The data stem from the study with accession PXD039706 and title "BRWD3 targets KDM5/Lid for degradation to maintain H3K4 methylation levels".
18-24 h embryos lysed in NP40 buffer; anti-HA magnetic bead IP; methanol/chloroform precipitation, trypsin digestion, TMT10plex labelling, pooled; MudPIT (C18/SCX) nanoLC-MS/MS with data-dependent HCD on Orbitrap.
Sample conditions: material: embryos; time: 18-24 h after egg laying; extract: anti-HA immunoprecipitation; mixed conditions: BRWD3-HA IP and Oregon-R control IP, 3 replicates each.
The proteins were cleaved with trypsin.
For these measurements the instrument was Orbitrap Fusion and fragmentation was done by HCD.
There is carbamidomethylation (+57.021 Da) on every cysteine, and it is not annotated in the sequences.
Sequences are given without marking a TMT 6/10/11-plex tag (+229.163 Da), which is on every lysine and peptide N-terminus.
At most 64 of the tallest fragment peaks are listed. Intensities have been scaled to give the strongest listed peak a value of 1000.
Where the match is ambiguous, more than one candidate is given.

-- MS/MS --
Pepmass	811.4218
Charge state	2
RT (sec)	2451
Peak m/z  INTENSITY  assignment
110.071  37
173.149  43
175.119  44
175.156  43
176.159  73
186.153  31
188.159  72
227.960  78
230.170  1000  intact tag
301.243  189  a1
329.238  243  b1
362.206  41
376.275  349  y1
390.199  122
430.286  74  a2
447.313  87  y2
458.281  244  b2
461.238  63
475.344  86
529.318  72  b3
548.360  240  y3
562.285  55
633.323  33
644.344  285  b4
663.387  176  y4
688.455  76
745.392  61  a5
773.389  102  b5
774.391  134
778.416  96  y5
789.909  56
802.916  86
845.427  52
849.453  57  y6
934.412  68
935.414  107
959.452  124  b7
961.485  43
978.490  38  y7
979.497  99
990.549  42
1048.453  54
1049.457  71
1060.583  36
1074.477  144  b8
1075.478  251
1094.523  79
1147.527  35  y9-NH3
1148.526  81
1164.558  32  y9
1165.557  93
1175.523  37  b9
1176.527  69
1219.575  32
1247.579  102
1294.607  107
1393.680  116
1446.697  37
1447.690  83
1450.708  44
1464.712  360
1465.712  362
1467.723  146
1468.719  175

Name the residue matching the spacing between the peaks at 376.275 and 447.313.
The separation is 71.038, consistent with alanine (A) at residue mass 71.037.

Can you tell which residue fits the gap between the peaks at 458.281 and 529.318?
Observed difference: 71.037. Matching residue: alanine (A). Residue mass: 71.037.

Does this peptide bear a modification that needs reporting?
No, nothing to report.

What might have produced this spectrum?
VEADEADDTAK - very high

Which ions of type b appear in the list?
b1, b2, b3, b4, b5, b7, b8 and b9.

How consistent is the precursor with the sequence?
A theoretical m/z of 811.4197 puts the error at +2.6 ppm.

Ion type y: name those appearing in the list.
y1, y2, y3, y4, y5, y6, y7 and y9.

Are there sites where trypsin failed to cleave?
No missed cleavages.